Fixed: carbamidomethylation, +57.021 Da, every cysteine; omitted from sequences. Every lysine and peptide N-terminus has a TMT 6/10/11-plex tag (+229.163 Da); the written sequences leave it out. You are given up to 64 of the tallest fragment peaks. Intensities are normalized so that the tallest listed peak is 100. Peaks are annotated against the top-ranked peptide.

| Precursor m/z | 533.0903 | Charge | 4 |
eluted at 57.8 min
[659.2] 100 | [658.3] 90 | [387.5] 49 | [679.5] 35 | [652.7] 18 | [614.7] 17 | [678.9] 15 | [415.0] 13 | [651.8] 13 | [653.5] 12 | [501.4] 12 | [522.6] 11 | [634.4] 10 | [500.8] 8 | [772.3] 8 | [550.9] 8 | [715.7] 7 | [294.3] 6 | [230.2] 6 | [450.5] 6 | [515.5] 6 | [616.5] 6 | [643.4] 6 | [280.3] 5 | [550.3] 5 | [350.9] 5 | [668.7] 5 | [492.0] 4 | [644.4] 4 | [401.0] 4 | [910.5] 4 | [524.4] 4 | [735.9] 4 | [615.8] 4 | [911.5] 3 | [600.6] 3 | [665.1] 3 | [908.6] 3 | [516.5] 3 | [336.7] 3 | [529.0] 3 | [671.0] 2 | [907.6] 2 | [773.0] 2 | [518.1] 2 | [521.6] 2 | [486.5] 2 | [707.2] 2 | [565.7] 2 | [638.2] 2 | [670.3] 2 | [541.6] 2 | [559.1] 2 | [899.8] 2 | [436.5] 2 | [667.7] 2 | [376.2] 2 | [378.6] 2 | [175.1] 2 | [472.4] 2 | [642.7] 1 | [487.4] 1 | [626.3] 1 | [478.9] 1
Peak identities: 387.5 -> y4^2+; 651.8 -> y9^2+; 715.7 -> y10^2+ +Q; 772.3 -> y11^2+ +L; 415.0 -> b3^2+ +KLQ; 500.8 -> b5^2+ +AT; 550.3 -> b6^2+ +V; 614.7 -> b7^2+ +Q; 678.9 -> b8^2+ +E; 652.7 -> b11^3+ +LQK
Sequences that fit:
  KLQATVQELQKR [99%]
Mods: only the fixed ones; Theoretical neutral mass: 2128.3301 Da; Explained intensity: 27%; Bond coverage: 8 of 11; Taxon: Homo sapiens; Observed mass: 2128.332 Da; Order not shown by the fragments: A4-T5, L9-K11

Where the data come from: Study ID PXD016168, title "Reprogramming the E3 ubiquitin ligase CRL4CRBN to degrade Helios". Sample from Homo sapiens. The peptides come from proteins digested with trypsin. Data were collected with CID fragmentation on Orbitrap Fusion Lumos. Fragments were measured at unit resolution, so match them within 0.5 m/z.